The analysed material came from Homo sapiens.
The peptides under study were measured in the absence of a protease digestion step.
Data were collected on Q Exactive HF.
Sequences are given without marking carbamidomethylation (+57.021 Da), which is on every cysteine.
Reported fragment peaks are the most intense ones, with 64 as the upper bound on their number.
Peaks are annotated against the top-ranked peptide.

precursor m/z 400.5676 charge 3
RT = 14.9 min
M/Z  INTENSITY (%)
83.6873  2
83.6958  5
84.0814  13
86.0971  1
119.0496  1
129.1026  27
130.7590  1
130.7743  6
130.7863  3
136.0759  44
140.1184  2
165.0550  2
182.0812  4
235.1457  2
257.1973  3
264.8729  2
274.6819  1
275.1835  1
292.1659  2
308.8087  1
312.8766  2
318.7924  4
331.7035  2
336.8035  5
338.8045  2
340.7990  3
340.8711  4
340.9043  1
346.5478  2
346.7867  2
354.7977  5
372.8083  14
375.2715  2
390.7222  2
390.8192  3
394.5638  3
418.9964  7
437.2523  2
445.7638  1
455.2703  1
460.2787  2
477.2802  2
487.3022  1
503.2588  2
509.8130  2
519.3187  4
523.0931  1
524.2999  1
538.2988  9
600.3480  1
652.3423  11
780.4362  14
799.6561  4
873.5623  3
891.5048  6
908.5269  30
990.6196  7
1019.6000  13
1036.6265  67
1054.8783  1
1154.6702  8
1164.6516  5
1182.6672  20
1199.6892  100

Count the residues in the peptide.
It has 9 residues.

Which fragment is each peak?
182.0812	y1
437.2523	y3
538.2988	y4
652.3423	y5
780.4362	y6
390.7222	y6++
908.5269	y7
1036.6265	y8
292.1659	b2
274.6819	b4++
331.7035	b5++
460.2787	b7++
509.8130	b8++
891.5048	y7-NH3
445.7638	y7-H2O++
1019.6000	y8-NH3
394.5638	precursor-H2O+++
600.3480	precursor++
1199.6892	precursor
257.1973	internal KK
84.0814	immonium K-NH3
136.0759	immonium Y

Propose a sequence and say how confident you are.
YKKKNTRVY - secure, 99%